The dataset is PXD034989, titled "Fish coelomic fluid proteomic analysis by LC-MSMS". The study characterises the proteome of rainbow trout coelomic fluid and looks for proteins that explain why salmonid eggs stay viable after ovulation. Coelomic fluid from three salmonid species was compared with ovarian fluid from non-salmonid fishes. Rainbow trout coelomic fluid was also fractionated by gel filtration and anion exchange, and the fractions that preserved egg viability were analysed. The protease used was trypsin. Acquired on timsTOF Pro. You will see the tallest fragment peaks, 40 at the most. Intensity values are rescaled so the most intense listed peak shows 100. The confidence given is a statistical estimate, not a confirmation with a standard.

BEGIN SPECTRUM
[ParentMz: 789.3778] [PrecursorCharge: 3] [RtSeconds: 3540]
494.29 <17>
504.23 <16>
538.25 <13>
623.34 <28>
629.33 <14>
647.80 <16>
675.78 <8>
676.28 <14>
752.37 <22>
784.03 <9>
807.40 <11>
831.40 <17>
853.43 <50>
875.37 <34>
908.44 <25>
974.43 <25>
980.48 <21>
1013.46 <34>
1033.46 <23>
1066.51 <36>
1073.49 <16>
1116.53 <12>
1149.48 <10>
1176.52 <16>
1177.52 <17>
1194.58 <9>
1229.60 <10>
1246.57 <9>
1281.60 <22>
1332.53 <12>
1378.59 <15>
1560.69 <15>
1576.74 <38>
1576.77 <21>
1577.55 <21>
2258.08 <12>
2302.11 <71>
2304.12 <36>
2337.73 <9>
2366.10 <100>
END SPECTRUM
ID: NM[Oxidation]RDDLNVVLFSDHGM[Oxidation]TELK
Match confidence: low, 45%
Other contenders: NM[Oxidation]RDDINVVLFSDHGM[Oxidation]TELK, low, 45%
I/L variants: identical fragment masses.
Measured neutral mass: 2365.112 Da
Peaks accounted for (best match): 831.40 is y7, 1033.46 is y9, 875.37 is b7, 974.43 is b8, 1073.49 is b9, 1116.53 is y10-CH4SO, 1229.60 is y11-CH4SO, 908.44 is y16-H2O++, 2366.10 is parent
Probable co-eluting peptide: SLSDYC[Carbamidomethyl]TEEFSIK, charge 2, m/z 789.85; its peaks: 494.29 is y4, 752.37 is y6, 853.43 is y7, 1013.46 is y8, 1176.52 is y9